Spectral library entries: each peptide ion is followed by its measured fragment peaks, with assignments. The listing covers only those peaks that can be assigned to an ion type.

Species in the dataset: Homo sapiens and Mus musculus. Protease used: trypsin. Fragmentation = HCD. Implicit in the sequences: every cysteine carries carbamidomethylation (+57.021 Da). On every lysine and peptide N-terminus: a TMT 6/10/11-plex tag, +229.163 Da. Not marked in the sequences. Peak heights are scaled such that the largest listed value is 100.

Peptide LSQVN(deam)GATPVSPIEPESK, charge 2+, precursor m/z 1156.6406
183.148 : 4 = PI-CO internal
211.144 : 4 = PI internal
230.169 : 68 = tag ion
266.149 : 3 = PVS-H2O internal
284.161 : 5 = PVS internal
298.176 : 3 = TPV internal
315.259 : 15 = a1
340.187 : 8 = PIE internal
343.254 : 28 = b1
376.275 : 16 = y1
427.219 : 6 = SPIE internal
430.287 : 17 = b2
463.307 : 33 = y2
530.347 : 10 = a3
558.344 : 34 = b3
629.416 : 5 = a4
657.413 : 11 = b4
689.402 : 100 = y4
772.440 : 41 = b5
800.435 : 8 = y5-H2O
818.447 : 11 = y5
819.449 : 11 = y5 iso1
829.461 : 17 = b6
872.502 : 13 = a7
900.498 : 23 = b7
983.537 : 8 = b8-H2O
1001.545 : 26 = b8
1028.580 : 23 = y7
1098.595 : 4 = b9
1115.604 : 15 = y8
1197.676 : 4 = b10
1266.692 : 5 = b11-H2O
1267.676 : 5 = b11-NH3
1284.700 : 5 = b11
1311.737 : 11 = y10
P(correct): 0.99

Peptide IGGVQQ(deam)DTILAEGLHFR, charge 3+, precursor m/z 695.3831
110.071 : 11 = imm. H
175.118 : 17 = y1
199.070 : 7 = DT-H2O internal
217.082 : 7 = DT internal
230.169 : 17 = tag ion
315.259 : 4 = a1
322.186 : 9 = y2
328.112 : 9 = Q(deam)DT-H2O internal
343.254 : 12 = b1
346.122 : 4 = Q(deam)DT internal
370.693 : 6 = y6-H2O++
400.275 : 6 = b2
442.216 : 7 = y3-NH3
457.296 : 45 = b3
459.245 : 18 = y3
528.370 : 20 = a4
556.365 : 84 = b4
629.350 : 51 = y5
656.424 : 5 = a5
684.422 : 69 = b5
740.388 : 8 = y6-H2O
741.362 : 5 = y6-NH3
758.393 : 38 = y6
785.467 : 6 = a6
813.462 : 24 = b6
829.430 : 93 = y7
925.493 : 6 = y8-NH3
928.492 : 54 = b7
942.513 : 100 = y8
1001.551 : 7 = a8
1011.528 : 44 = b8-H2O
1029.540 : 54 = b8
1055.595 : 16 = y9
1124.605 : 5 = b9-H2O
1142.624 : 14 = b9
1156.646 : 9 = y10
1271.682 : 7 = y11
P(correct): 0.99

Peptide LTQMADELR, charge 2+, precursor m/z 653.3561
158.092 : 15 = y1-NH3
175.119 : 74 = y1
230.113 : 5 = TQ internal
230.170 : 89 = tag ion
245.076 : 7 = DE internal
271.176 : 14 = y2-NH3
288.203 : 100 = y2
315.259 : 29 = a1
316.114 : 5 = ADE internal
318.112 : 4 = MAD internal
343.254 : 39 = b1
399.234 : 6 = y3-H2O
400.218 : 5 = y3-NH3
417.245 : 67 = y3
444.301 : 16 = b2
515.245 : 5 = y4-NH3
544.365 : 6 = a3
572.360 : 39 = b3
603.307 : 7 = y5
644.351 : 12 = p-H2O++
675.400 : 8 = a4
703.400 : 27 = b4
734.350 : 10 = y6
774.436 : 20 = b5
862.404 : 11 = y7
889.461 : 78 = b6
963.453 : 45 = y8
990.508 : 14 = a7
1018.503 : 55 = b7
P(correct): 0.99

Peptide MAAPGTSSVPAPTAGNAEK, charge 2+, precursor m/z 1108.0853
230.169 : 100 = tag ion
333.215 : 25 = a1
343.159 : 8 = PGTS internal
361.210 : 53 = b1
376.274 : 46 = y1
404.252 : 25 = a2
432.247 : 94 = b2
475.287 : 24 = a3
503.283 : 88 = b3
505.317 : 20 = y2
576.356 : 17 = y3
690.403 : 9 = y4
747.421 : 13 = y5
758.408 : 8 = b6
818.450 : 11 = y6
845.447 : 10 = b7
904.468 : 8 = a8
914.463 : 8 = b8-H2O
932.466 : 20 = b8
1003.547 : 11 = a9
1013.518 : 10 = b9-H2O
1016.554 : 40 = y8
1031.539 : 19 = b9
1032.536 : 20 = b9 iso1
1184.640 : 63 = y10
P(correct): 0.90

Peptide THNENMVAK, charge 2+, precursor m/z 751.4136
230.170 : 100 = tag ion
303.223 : 6 = a1
331.218 : 11 = b1
376.276 : 32 = y1
447.313 : 6 = y2
468.273 : 3 = b2
546.383 : 4 = y3
586.315 : 10 = y8++
791.472 : 4 = y5
825.403 : 9 = b5
920.520 : 4 = y6
956.435 : 10 = b6
1034.552 : 5 = y7
1055.505 : 6 = b7
P(correct): 0.99

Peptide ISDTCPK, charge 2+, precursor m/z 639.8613
230.169 : 100 = tag ion
315.258 : 13 = a1
343.254 : 15 = b1
376.274 : 20 = y1
473.327 : 49 = y2
545.312 : 26 = b3
630.856 : 6 = p-H2O++
633.360 : 5 = y3
646.357 : 8 = b4
734.401 : 13 = y4
806.389 : 10 = b5
849.433 : 5 = y5
936.467 : 13 = y6
P(correct): 0.99